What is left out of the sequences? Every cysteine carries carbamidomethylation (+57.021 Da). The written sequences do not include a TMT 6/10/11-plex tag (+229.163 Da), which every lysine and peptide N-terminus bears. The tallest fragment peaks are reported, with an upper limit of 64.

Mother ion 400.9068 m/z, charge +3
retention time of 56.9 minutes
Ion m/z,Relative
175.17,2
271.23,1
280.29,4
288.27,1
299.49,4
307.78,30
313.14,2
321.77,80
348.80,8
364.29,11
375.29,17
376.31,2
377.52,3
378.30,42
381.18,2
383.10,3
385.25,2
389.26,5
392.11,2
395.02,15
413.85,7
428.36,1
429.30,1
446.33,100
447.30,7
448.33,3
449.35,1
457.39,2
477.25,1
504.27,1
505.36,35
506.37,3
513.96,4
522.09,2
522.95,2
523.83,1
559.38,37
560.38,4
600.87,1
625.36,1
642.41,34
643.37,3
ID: FQHLASLR
Match confidence: almost certain
Other candidates: n/a
Mass error: +0.7 ppm
Explained intensity: 83%
Protein: Leucine-rich repeat-containing protein 14 (LRRC14, Q15048)
Protein's organism: Homo sapiens
Neutral mass: 1199.699 Da
Residues the ladder does not order: F1-Q2, S6-L7
Peak identities: 175.17 [y1+], 280.29 [y5++], 321.77 [b3++], 348.80 [y6++], 375.29 [y3+], 376.31 [y3+ isotope], 378.30 [b4++], 395.02 [precursor-H2O+++], 413.85 [b5++], 446.33 [y4+], 447.30 [y4+ isotope], 505.36 [b2+], 506.37 [b2+ isotope], 513.96 [b7++], 559.38 [y5+], 560.38 [y5+ isotope], 642.41 [b3+], 643.37 [b3+ isotope]

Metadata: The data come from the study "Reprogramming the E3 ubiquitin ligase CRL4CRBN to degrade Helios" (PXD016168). The sample originates from Homo sapiens. The sample: run type: fraction series; strain: Jurkat; material: cells; health: T-cell acute lymphoblastic leukemia cell line; time: 4 hours; tmt channels: vehicle (DMSO) x3, ALV1 1 µM, ALV2 1 µM; fraction: 21. Proteins were proteolysed with trypsin. Fragment spectra were generated by CID and measured on Orbitrap Fusion Lumos. Fragment masses are of low resolution, good to about 0.5 m/z.